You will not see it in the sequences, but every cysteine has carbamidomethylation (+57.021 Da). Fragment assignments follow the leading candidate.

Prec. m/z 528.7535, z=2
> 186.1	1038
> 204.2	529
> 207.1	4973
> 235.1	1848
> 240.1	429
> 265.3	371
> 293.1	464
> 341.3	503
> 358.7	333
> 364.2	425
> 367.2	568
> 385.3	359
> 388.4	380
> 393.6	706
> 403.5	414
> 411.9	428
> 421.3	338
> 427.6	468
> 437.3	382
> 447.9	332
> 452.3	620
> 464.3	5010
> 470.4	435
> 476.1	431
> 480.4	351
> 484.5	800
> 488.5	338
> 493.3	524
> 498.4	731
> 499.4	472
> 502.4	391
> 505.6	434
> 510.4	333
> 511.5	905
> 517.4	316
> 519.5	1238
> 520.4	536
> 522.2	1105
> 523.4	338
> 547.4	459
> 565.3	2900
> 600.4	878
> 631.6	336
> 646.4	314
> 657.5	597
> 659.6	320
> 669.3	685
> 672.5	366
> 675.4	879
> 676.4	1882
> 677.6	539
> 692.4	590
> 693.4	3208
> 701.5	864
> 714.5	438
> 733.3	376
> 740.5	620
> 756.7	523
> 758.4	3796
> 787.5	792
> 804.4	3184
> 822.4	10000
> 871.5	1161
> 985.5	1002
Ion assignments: 204.2 y2; 367.2 y3; 464.3 y4; 565.3 y5; 693.4 y6; 822.4 y7; 985.5 y8; 235.1 b2; 364.2 b3; 186.1 y2-18; 547.4 y5-18; 675.4 y6-18; 676.4 y6-17; 207.1 a2; 519.5 precursor-18(2+)
Potential peptides:
1. AYEQTPYGK (0.99)
Precursor mass error: +0.1 ppm
Explained intensity: 53%
Cleavages seen: 7 of 8
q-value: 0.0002
Precursor neutral mass: 1055.492 Da

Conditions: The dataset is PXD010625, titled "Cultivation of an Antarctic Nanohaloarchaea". Sample details: run type: fraction series; organism: Candidatus Nanohaloarchaeum antarcticus with Halorubrum lacusprofundi (enrichment co-culture); material: cells (whole cell protein extract); extract: SDS-PAGE gel slice, in-gel trypsin digest; fraction: gel slice 52-95 kDa. The digestion used trypsin. The mass spectrometer used for acquisition was Orbitrap Fusion Lumos. Expect fragment mass errors of up to 0.5 m/z.